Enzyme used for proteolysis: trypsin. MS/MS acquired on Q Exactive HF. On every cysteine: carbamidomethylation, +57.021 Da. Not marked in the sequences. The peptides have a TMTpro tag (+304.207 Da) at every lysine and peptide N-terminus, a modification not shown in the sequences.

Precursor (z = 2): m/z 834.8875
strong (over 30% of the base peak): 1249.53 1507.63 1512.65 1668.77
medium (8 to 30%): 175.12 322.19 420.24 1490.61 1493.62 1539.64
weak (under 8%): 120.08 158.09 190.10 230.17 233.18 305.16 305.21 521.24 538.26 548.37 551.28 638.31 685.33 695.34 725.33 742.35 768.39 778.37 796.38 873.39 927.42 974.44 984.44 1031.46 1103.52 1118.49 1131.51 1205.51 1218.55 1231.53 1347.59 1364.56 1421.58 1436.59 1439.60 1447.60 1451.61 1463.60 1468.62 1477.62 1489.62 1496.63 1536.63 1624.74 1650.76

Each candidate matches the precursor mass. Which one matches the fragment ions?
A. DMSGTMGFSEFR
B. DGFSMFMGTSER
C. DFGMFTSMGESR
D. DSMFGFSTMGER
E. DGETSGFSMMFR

Select A (DMSGTMGFSEFR).

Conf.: secure, 99%
Peak assignments: 120.08 imm. F, 158.09 y1-NH3, 175.12 y1, 305.16 y2-NH3, 305.21 intact tag, 322.19 y2, 420.24 b1, 521.24 y4-NH3, 538.26 y4, 551.28 b2, 638.31 b3, 685.33 y5, 695.34 b4, 725.33 y6-NH3, 742.35 y6, 768.39 a5, 778.37 b5-H2O, 796.38 b5, 873.39 y7, 927.42 b6, 974.44 y8, 984.44 b7, 1031.46 y9, 1103.52 a8, 1118.49 y10, 1131.51 b8, 1218.55 b9, 1231.53 y11-H2O, 1249.53 y11, 1347.59 b10, 1668.77 parent